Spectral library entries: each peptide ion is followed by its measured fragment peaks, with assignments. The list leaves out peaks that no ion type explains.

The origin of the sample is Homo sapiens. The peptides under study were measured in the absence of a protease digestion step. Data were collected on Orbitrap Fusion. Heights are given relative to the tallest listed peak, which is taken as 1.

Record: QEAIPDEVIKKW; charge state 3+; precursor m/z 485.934
102.055: 0.14 immonium E
159.092: 0.24 immonium W
185.093: 0.15 int PD-CO
205.097: 0.10 y1
213.087: 0.40 int PD
240.098: 0.10 b2-H2O
241.082: 0.15 b2-NH3
242.187: 0.19 int IK
245.077: 0.12 int DE
257.198: 0.24 int KK
311.136: 0.25 b3-H2O
312.119: 0.11 b3-NH3
329.146: 0.10 b3
333.193: 0.42 y2
342.130: 0.42 int PDE
344.146: 0.20 int DEV
424.220: 0.47 b4-H2O
441.199: 0.47 int PDEV
461.288: 0.37 y3
554.281: 0.11 int PDEVI
574.372: 0.26 y4
636.299: 0.21 b6-H2O
673.443: 0.12 y5
765.343: 0.16 b7-H2O
784.470: 0.13 y6-H2O
802.483: 0.19 y6
917.508: 0.34 y7
1014.569: 1.00 y8
Certainty: firm

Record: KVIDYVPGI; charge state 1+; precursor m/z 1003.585
200.177: 0.23 a2
228.172: 0.07 b2
286.177: 0.34 y3
328.188: 0.10 int VID
341.256: 0.18 b3
378.166: 0.15 int DYV
385.247: 0.07 y4
392.183: 0.64 int IDY
438.273: 0.07 b4-H2O
456.283: 0.31 b4
491.252: 0.49 int VIDY
601.336: 0.10 b5-H2O
619.349: 0.39 b5
690.420: 1.00 a6
718.416: 0.87 b6
Certainty: firm

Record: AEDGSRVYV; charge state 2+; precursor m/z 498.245
102.055: 0.32 immonium E
136.076: 0.25 immonium Y
173.092: 0.49 a2
201.087: 0.23 b2
281.150: 0.07 y2
343.209: 0.08 int SRV
616.268: 0.18 b6
623.353: 0.07 y5
680.373: 0.86 y6
687.342: 0.08 a7
715.339: 0.09 b7
795.397: 1.00 y7
906.431: 0.13 y8-H2O
924.443: 0.08 y8
Certainty: firm

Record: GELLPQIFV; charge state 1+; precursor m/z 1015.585
159.076: 0.03 a2
187.072: 0.24 b2
265.155: 0.06 y2
272.161: 0.07 a3
300.156: 0.48 b3
339.203: 1.00 int LPQ
385.245: 0.05 a4
413.240: 0.09 b4
452.287: 0.05 int LLPQ
486.271: 0.23 int PQIF
586.325: 0.09 y5-NH3
603.352: 0.30 y5
610.357: 0.12 a6
621.326: 0.03 b6-NH3
638.351: 0.10 b6
Certainty: firm

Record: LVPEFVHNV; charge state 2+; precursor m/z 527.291
110.072: 0.42 immonium H
120.081: 0.19 immonium F
185.165: 1.00 a2
199.108: 0.40 int PE-CO
213.160: 0.18 b2
215.103: 0.12 y2-NH3
227.103: 0.50 int PE
232.130: 0.16 y2
237.135: 0.15 int VH
252.109: 0.27 int HN
351.178: 0.10 y3-H2O
352.162: 0.12 y3-NH3
369.188: 0.93 y3
374.172: 0.59 int PEF
384.203: 0.22 int FVH
421.215: 0.50 y7++
468.257: 0.18 y4
473.240: 0.32 int VPEF
498.247: 0.10 int FVHN
513.246: 0.14 int EFVH
610.302: 0.53 int PEFVH
615.326: 0.44 y5
724.341: 0.25 int PEFVHN
726.359: 0.13 y6-H2O
744.369: 0.45 y6
824.395: 0.10 y7-NH3
841.422: 0.64 y7
Certainty: firm

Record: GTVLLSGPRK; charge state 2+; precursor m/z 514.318
129.102: 0.07 y1-H2O
159.076: 0.05 b2
201.123: 0.06 int TV
240.135: 0.47 b3-H2O
258.145: 0.14 b3
343.233: 0.05 a4
371.229: 0.07 b4
457.289: 0.18 y4
527.294: 0.10 y5-NH3
544.321: 0.84 y5
640.378: 0.07 y6-NH3
657.406: 1.00 y6
753.465: 0.04 y7-NH3
770.489: 0.87 y7
869.559: 0.18 y8
1027.625: 0.09 prec
Certainty: firm